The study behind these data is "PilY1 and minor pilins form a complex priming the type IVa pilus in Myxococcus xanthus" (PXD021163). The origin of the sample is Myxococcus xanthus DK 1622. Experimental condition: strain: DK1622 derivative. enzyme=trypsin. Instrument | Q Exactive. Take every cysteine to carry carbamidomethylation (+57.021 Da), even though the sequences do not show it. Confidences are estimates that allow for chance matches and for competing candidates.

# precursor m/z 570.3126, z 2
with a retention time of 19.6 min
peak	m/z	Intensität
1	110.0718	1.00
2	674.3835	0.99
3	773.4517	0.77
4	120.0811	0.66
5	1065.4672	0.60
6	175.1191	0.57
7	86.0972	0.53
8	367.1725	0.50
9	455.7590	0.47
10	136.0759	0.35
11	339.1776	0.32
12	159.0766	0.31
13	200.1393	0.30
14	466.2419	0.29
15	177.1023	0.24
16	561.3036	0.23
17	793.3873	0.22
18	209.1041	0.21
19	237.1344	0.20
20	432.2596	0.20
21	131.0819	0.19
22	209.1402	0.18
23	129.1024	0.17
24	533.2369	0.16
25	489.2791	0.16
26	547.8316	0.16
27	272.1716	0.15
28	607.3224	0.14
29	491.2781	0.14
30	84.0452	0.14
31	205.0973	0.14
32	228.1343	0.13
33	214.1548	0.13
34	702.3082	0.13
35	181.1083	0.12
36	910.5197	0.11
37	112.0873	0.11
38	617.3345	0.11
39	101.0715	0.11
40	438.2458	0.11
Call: SAAHVIESLGR
Confidence: near certain
Also possible: -
Calculated mass: 1138.6095 Da
Precursor mass error: +1.0 ppm
Share of listed intensity explained: 66%
Cleavages seen: 7 of 10
From protein: Methyl-accepting protein RppA (rppA, Q1CZX9)
Position in protein: 454-464
Precursor neutral mass: 1138.611 Da
Peak assignments: 84.05 (immonium E-H2O) | 86.10 (immonium L/I) | 110.07 (immonium H) | 112.09 (immonium R-NH3) | 131.08 (a2) | 159.08 (b2) | 175.12 (y1) | 181.11 (int(AH-CO)) | 209.10 (int(AH)) | 209.14 (int(HV-CO)) | 237.13 (int(HV)) | 339.18 (a4) | 367.17 (b4) | 432.26 (y4) | 438.25 (a5) | 455.76 (y8 2+) | 466.24 (b5) | 491.28 (y9 2+) | 561.30 (y5) | 674.38 (y6) | 773.45 (y7) | 910.52 (y8)